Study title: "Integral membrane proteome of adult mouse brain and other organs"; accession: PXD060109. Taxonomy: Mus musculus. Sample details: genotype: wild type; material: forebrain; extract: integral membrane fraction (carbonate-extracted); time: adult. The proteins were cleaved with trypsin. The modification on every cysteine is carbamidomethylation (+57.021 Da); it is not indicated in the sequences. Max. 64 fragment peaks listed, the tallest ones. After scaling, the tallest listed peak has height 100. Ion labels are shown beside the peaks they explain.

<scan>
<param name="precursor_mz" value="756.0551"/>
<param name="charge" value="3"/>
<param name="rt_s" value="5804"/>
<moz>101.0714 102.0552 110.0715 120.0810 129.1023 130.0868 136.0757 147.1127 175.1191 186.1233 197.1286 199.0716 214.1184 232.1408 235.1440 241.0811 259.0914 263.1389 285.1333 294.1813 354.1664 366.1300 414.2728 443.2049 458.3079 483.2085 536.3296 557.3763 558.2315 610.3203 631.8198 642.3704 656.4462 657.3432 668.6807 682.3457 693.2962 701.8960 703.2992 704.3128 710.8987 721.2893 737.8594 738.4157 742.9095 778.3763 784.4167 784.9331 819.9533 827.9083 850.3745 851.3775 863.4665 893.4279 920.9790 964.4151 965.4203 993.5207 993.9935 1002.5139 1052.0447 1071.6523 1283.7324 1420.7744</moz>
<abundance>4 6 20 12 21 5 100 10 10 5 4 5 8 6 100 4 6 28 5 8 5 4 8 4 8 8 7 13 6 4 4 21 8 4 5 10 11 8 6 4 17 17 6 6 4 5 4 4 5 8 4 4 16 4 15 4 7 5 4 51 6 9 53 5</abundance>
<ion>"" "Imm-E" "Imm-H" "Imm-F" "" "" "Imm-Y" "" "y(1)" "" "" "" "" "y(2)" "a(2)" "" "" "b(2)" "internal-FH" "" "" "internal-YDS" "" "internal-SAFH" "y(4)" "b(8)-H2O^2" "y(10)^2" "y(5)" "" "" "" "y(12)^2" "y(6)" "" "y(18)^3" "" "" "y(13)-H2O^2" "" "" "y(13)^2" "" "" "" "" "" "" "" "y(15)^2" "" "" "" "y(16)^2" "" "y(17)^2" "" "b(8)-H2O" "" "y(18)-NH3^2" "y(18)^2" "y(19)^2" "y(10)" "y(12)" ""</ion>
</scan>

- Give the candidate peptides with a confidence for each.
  {"YVYDSAFHPDTGEKVVLIGR": "99%"}